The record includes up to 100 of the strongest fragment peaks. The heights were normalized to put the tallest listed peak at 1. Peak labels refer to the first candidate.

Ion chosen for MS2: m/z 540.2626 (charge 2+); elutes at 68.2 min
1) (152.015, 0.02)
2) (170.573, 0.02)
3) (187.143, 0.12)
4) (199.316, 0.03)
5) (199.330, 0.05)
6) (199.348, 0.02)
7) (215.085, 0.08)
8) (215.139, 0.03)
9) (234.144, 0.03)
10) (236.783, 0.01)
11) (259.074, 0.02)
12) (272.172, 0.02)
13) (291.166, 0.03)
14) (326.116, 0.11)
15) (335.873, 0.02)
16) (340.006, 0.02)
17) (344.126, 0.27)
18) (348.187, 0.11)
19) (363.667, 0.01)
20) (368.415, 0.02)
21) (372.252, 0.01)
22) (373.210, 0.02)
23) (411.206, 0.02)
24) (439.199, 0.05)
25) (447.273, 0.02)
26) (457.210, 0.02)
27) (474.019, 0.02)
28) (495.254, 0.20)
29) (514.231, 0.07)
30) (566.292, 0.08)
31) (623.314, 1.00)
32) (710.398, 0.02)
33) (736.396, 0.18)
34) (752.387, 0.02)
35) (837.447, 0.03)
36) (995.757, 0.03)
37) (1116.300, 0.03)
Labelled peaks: y(7) = 623.314; b(3) = 344.126; y(5) = 495.254; y(8) = 736.396; int. TL-CO = 187.143; y(4) = 348.187; b(3)-H2O = 326.116; a(2) = 215.085; y(6) = 566.292; b(5) = 514.231; b(4)-H2O = 439.199; y(2) = 234.144; int. TL = 215.139; y(3) = 291.166; y(9) = 837.447; b(4) = 457.210
What it could be:
* C[Pyro-carbamidomethyl]VTLGAFGGSK	75%
Observed mass: 1078.511 Da

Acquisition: The sample analysed here came from Schistosoma mansoni. Dissected worm fragments were sonicated, denatured with RapiGest, reduced, alkylated and trypsin-digested; 700 ng of peptides per run were separated over a 90 min gradient on a Q Exactive HF in positive mode with Top16 DDA. Experimental condition: material: esophageal fragment of adult worm; time: adult, 45 days after mouse infection. Digestion protease: trypsin. Instrument | Q Exactive HF.